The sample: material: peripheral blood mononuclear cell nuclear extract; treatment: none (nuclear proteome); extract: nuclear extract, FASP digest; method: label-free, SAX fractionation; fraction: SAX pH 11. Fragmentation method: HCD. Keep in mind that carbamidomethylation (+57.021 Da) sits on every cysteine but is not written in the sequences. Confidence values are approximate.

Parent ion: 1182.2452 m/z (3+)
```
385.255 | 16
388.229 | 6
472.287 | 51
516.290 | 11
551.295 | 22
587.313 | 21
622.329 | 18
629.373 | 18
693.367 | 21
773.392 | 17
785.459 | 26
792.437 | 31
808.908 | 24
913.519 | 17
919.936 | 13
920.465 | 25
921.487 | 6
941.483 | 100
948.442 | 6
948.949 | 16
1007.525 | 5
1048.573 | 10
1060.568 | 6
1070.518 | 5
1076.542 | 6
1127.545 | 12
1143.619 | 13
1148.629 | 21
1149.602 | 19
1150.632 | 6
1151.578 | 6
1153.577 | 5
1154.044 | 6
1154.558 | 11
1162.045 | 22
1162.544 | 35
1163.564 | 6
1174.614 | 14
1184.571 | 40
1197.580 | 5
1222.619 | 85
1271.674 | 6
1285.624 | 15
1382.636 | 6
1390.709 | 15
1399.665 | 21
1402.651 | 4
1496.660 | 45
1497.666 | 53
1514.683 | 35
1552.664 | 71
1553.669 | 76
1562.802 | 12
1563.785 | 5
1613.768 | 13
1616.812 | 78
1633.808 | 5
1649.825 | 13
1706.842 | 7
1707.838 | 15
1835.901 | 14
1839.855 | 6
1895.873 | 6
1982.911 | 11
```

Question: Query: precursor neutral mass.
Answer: That works out to 3543.714 Da: (m/z − 1.00728) × 3.

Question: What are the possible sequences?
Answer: {"TAQHLAAVQSSGAPATASGPQVDNTGGEPAWDSPLR": "99%"}

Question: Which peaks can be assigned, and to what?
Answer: 385.255 = y3; 472.287 = y4; 551.295 = b5; 587.313 = y5; 622.329 = b6; 693.367 = b7; 773.392 = y6; 792.437 = b8; 919.936 = y17^2; 941.483 = y8; 948.442 = y18^2; 1007.525 = b10; 1070.518 = y9; 1076.542 = b11-H2O; 1127.545 = y10; 1151.578 = b12; 1162.045 = y23^2; 1162.544 = y23^2 isotope; 1184.571 = y11; 1197.580 = y24^2; 1222.619 = b13; 1285.624 = y12; 1382.636 = y13-NH3; 1390.709 = b15; 1399.665 = y13; 1496.660 = y14-H2O; 1497.666 = y14-NH3; 1514.683 = y14; 1562.802 = b17; 1613.768 = y15; 1649.825 = b18; 1706.842 = b19; 1895.873 = y18; 1982.911 = y19

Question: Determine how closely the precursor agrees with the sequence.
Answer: We calculate m/z 1182.2399, so the error is +4.5 ppm.

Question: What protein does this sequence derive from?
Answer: Ribosomal oxygenase 1 (RIOX1, Q9H6W3), residues 151 to 186.

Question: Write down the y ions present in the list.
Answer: y3, y4, y5, y6, y8, y9, y10, y11, y12, y13, y14, y15, y17, y18, y19, y23 and y24.